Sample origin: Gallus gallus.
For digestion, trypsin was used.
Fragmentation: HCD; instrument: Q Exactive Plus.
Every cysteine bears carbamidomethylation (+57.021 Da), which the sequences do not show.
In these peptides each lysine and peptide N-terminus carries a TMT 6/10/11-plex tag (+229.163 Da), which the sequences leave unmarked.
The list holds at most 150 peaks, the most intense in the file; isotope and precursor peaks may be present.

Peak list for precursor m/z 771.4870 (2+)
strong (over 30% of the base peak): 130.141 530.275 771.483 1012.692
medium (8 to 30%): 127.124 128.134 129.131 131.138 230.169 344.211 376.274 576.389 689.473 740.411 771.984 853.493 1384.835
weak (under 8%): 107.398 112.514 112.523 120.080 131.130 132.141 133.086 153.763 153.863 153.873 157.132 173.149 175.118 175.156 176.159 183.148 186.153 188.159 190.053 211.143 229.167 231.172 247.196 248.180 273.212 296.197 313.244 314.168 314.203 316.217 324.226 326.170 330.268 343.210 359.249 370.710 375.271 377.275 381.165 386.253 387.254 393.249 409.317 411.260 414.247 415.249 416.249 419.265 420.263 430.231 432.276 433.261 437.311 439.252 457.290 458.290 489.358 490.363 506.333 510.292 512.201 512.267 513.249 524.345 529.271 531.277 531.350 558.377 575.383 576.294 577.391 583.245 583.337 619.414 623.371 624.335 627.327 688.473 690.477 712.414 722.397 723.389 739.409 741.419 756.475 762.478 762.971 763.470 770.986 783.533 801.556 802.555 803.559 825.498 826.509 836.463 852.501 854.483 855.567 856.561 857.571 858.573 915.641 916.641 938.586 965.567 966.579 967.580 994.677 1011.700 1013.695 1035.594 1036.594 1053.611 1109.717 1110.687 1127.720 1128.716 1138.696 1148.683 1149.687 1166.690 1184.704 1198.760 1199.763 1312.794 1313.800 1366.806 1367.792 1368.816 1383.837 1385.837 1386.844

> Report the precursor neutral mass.
Neutral mass = 2 × (m/z − 1.00728) = 1540.959 Da.

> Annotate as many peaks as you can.
376.274 = y1 +K; 489.358 = y2 +L; 576.389 = y3 +S; 689.473 = y4 +I; 802.555 = y5 +L; 915.641 = y6 +L; 1012.692 = y7 +P; 1127.720 = y8 +D; 1198.760 = y9 +A; 344.211 = b1 +N; 415.249 = b2 +A; 530.275 = b3 +D; 627.327 = b4 +P; 740.411 = b5 +L; 853.493 = b6 +L; 966.579 = b7 +I; 1053.611 = b8 +S; 1166.690 = b9 +L; 359.249 = y1-NH3; 558.377 = y3-H2O; 994.677 = y7-H2O; 1109.717 = y8-H2O; 1110.687 = y8-NH3; 512.267 = b3-H2O; 513.249 = b3-NH3; 722.397 = b5-H2O; 723.389 = b5-NH3; 836.463 = b6-NH3; 1035.594 = b8-H2O; 1148.683 = b9-H2O; 316.217 = a1; 387.254 = a2; 712.414 = a5; 825.498 = a6; 938.586 = a7; 1138.696 = a9; 762.478 = precursor-H2O++; 762.971 = precursor-NH3++; 771.483 = precursor++; 183.148 = internal-PL-CO; 211.143 = internal-PL; 324.226 = internal-PLL; 326.170 = internal-DPL; 437.311 = internal-PLLI; 439.252 = internal-DPLL; 524.345 = internal-PLLIS; 230.169 = tag ion; 127.124 = tag reporter; 128.134 = tag reporter; 129.131 = tag reporter; 130.141 = tag reporter; 131.130 = tag reporter; 131.138 = tag reporter; 132.141 = tag reporter isotope; 231.172 = tag ion isotope; 377.275 = y1 isotope; 416.249 = b2 isotope; 490.363 = y2 isotope; 531.277 = b3 isotope; 577.391 = y3 isotope; 690.477 = y4 isotope; 741.419 = b5 isotope; 763.470 = precursor-NH3++ isotope; 771.984 = precursor++ isotope; 803.559 = y5 isotope; 916.641 = y6 isotope; 967.580 = b7 isotope; 1013.695 = y7 isotope; 1036.594 = b8-H2O isotope; 1128.716 = y8 isotope; 1149.687 = b9-H2O isotope; 1199.763 = y9 isotope

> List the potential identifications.
NADPLLISLK (99%)

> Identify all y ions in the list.
y1, y2, y3, y4, y5, y6, y7, y8 and y9.

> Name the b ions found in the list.
b1, b2, b3, b4, b5, b6, b7, b8 and b9.

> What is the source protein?
Coronin (CORO1C, A0A8V0ZR80), residues 747 to 756 (other genes whose proteins hold it: 1).

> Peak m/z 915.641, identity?
The peak at m/z 915.641 belongs to y6, i.e. the last 6 residues (LLISLK), charge 1+.